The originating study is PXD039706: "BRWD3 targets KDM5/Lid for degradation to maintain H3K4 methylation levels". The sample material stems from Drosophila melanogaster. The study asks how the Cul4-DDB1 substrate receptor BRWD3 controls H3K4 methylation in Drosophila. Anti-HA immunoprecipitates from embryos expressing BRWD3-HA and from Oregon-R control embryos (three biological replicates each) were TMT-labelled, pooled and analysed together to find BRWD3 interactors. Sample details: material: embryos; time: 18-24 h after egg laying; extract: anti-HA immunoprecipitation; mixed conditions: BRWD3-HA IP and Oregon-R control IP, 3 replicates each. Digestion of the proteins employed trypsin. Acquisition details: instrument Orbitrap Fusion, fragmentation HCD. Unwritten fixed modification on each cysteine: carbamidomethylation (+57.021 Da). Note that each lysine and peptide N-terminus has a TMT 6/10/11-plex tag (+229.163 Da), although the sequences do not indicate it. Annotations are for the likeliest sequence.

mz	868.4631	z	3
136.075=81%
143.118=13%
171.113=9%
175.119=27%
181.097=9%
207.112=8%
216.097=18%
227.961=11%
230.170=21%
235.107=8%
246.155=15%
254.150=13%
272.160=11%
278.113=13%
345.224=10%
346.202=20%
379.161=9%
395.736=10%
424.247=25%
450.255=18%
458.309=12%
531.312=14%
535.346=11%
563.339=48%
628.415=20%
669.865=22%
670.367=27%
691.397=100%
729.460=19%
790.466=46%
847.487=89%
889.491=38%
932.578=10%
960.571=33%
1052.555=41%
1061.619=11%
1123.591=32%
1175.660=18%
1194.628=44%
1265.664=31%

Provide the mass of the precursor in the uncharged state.
2602.367 Da, the result of (m/z minus 1.00728) times 3.

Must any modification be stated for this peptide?
The answer is no.

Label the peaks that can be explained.
175.12 [y1 +R] | 246.16 [y2 +A] | 345.22 [y3 +V] | 458.31 [y4 +L] | 628.42 [y6 +GL] | 729.46 [y7 +T] | 889.49 [y8 +C] | 1052.56 [y9 +Y] | 1123.59 [y10 +A] | 1194.63 [y11 +A] | 1265.66 [y12 +A] | 450.26 [b2 +YG] | 563.34 [b3 +I] | 691.40 [b4 +Q] | 790.47 [b5 +V] | 847.49 [b6 +G] | 960.57 [b7 +L] | 1061.62 [b8 +T] | 1175.66 [b9 +N] | 535.35 [a3] | 932.58 [a7] | 143.12 [int(GI-CO)] | 171.11 [int(GI)] | 207.11 [int(YA-CO)] | 216.10 [int(TN)] | 235.11 [int(YA)] | 254.15 [int(GLT-H2O)] | 272.16 [int(GLT)] | 278.11 [int(NY)] | 379.16 [int(TNY)] | 136.08 [immonium Y] | 230.17 [intact tag]

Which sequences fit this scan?
YGIQVGLTNYAAAYCTGLLVAR
Conf.: almost certain
Lower-ranked matches: none found

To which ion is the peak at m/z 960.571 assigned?
What appears at m/z 960.571 is b7, namely the first 7 residues (YGIQVGL), charge 1+.

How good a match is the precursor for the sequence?
Theoretical m/z = 868.4666, thus error = -4.1 ppm.

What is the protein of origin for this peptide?
Large ribosomal subunit protein uL18 (RpL5, Q9W5R8), residues 86 to 107 (not unique: other genes encoding it, 1).